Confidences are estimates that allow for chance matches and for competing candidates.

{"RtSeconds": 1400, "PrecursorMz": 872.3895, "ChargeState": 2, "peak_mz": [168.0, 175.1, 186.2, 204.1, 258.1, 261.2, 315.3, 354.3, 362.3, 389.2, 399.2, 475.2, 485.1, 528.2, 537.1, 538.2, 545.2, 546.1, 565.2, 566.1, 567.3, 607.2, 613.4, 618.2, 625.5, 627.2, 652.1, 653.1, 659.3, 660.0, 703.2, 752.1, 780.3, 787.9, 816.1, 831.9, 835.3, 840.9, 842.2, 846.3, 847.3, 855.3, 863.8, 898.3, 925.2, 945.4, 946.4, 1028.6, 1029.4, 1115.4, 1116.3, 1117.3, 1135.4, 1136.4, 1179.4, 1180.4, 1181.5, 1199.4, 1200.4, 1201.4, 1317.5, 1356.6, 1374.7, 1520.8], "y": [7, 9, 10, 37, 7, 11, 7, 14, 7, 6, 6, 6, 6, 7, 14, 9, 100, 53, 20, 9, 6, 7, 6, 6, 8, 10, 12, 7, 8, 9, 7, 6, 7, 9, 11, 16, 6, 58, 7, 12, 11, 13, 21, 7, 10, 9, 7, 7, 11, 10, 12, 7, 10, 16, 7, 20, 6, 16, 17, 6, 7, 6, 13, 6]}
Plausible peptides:
1) LGGEAHSM[Oxidation]VWDPSGER | firm
PTMs: oxidation on M8
Elemental formula: C73H110N22O26S
Calculated monoisotopic mass: 1742.7682 Da
Cleavages seen: 6 of 15
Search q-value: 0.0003
Species: Homo sapiens
Fragment ions: y1 (175.1), y5 (545.2), y7 (846.3), y8 (945.4), y10 (1179.4), b6 (565.2), b7 (652.1), b9 (898.3), b11 (1199.4), y5-NH3 (528.2), a6 (537.1), b6 isotope (566.1)

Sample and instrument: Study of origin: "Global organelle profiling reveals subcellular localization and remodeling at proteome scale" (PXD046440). The study covers Homo sapiens and Human coronavirus OC43. Sample details: strain: HEK293; material: cells. Enzyme used for proteolysis: trypsin. Instrument: Orbitrap Fusion Lumos (fragmentation by HCD). Fragment m/z values are accurate only to about 0.5.